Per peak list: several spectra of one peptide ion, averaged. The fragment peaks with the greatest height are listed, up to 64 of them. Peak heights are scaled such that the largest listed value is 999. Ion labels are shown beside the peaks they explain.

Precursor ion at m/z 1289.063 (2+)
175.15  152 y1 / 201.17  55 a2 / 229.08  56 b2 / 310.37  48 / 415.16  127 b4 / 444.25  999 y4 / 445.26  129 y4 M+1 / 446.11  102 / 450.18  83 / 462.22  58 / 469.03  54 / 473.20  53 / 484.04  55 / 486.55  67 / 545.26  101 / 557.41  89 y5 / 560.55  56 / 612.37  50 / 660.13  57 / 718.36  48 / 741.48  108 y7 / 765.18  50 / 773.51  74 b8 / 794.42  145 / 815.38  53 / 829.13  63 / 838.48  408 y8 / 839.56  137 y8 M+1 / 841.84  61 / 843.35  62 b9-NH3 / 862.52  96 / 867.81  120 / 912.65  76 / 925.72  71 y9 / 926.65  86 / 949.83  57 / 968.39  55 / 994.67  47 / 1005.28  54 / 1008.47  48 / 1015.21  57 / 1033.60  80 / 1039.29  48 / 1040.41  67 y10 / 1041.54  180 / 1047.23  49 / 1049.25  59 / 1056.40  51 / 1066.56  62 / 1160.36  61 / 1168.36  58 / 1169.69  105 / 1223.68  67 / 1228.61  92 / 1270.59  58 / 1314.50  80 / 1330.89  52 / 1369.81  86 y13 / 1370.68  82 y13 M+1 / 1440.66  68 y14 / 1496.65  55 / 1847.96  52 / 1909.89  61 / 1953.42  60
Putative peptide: DLGEVSGDSC[Methylthio]QASNQDSPPSIPTAR
ID confidence: confident
Competing matches: none
Formula: C102H165N31O43S2; Monoisotopic mass: 2576.1119 Da; Source protein: Outer membrane lipoprotein RcsF (rcsF, P69411); Location: 65-89; Species: Escherichia coli; Order not fixed by the main ion series: D1-L2, G3-E4, V5-D8, S9-Q11, S13-Q15, P19-S20, P22-A24

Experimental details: Organism of origin: Escherichia coli. Which fragmentation method? HCD. MS2 resolution: low (0.5 m/z tolerance).